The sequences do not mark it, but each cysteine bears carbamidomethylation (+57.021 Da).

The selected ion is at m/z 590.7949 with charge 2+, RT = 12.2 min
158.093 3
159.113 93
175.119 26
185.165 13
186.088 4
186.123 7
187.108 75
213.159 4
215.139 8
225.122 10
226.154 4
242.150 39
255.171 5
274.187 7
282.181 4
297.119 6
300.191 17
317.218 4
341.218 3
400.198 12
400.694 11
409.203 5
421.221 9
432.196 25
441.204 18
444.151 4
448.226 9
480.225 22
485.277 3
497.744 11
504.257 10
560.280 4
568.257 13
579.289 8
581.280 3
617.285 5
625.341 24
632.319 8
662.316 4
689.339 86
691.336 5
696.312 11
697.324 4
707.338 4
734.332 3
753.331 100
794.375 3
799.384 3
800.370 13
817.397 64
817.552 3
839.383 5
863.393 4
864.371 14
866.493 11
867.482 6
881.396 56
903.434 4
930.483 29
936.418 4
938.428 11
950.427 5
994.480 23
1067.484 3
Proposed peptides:
* SVIQGQM(+15.99)M(+15.99)VR, very high
Modified residues: oxidation on M7 and oxidation on M8 | Share of listed intensity explained: 74% | Stretches of unproven order: S1-V2
Fragment annotation: 175.119 y1 | 274.187 y2 | 421.221 y3 | 568.257 y4 | 696.312 y5 | 753.331 y6 | 881.396 y7 | 441.204 y7^2 | 994.480 y8 | 497.744 y8^2 | 187.108 b2 | 300.191 b3 | 485.277 b5 | 158.093 y1-17 | 504.257 y4-64 | 632.319 y5-64 | 689.339 y6-64 | 817.397 y7-64 | 864.371 y7-17 | 409.203 y7-64^2 | 930.483 y8-64 | 282.181 b3-18 | 159.113 a2 | 185.165 internal VI-28 | 186.088 internal QG | 213.159 internal VI | 242.150 internal IQ | 341.218 internal VIQ

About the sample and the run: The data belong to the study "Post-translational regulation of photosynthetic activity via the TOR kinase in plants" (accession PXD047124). Organism: Nicotiana benthamiana. Sample details: material: leaf; treatment: biotin labelling; extract: streptavidin enrichment of biotinylated proteins. Proteins were digested with trypsin. Mass spectrometer: Q Exactive. Fragmentation method: HCD.